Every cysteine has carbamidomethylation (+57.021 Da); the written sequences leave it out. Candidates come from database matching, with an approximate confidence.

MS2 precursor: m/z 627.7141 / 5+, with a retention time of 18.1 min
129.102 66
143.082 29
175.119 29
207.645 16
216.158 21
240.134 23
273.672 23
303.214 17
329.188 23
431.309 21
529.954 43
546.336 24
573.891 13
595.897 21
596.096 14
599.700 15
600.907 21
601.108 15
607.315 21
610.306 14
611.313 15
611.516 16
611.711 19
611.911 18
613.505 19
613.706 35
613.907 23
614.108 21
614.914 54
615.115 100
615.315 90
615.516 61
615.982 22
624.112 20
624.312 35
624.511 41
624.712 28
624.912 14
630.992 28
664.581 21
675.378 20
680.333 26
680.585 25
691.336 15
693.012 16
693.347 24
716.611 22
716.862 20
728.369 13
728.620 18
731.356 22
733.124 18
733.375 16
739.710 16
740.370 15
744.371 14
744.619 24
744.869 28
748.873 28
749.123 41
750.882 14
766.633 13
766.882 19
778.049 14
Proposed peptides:
1. AAEKQM(ox)KDKQDEEQRLKEEEEDKKR 90%
PTMs: oxidation on M6; Chemical formula: C127H216N40O50S; Precursor error: +1.0 ppm; Bond coverage: 11 of 24; Order not shown by the fragments: E3-K7, K9-D11, Q14-E20
Fragment annotation:
129.102 66 ?
143.082 29 b2
175.119 29 y1
207.645 16 y3-NH3++
216.158 21 y3++
240.134 23 ?
273.672 23 y4++
303.214 17 y2
329.188 23 y5-H2O++
431.309 21 y3
529.954 43 y12+++
546.336 24 y4
573.891 13 ?
595.897 21 ?
596.096 14 ?
599.700 15 ?
600.907 21 ?
601.108 15 ?
607.315 21 ?
610.306 14 ?
611.313 15 b6-CH4SO
611.516 16 ?
611.711 19 ?
611.911 18 ?
613.505 19 y24^5
613.706 35 y24^5 isotope
613.907 23 y24^5 2nd isotope
614.108 21 y24^5 3rd isotope
614.914 54 prec-CH4SO^5
615.115 100 prec-CH4SO^5 isotope
615.315 90 prec-CH4SO^5 2nd isotope
615.516 61 prec-CH4SO^5 3rd isotope
615.982 22 y14+++
624.112 20 prec-H2O^5
624.312 35 prec-NH3^5
624.511 41 prec-NH3^5 isotope
624.712 28 prec-NH3^5 2nd isotope
624.912 14 prec-NH3^5 3rd isotope
630.992 28 ?
664.581 21 ?
675.378 20 y5
680.333 26 ?
680.585 25 ?
691.336 15 ?
693.012 16 ?
693.347 24 ?
716.611 22 ?
716.862 20 ?
728.369 13 ?
728.620 18 ?
731.356 22 ?
733.124 18 ?
733.375 16 ?
739.710 16 y17+++
740.370 15 ?
744.371 14 ?
744.619 24 ?
744.869 28 ?
748.873 28 ?
749.123 41 ?
750.882 14 ?
766.633 13 ?
766.882 19 ?
778.049 14 y18+++

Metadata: The biological source of the sample is Homo sapiens. The sample was digested using trypsin. Fragmentation method: HCD.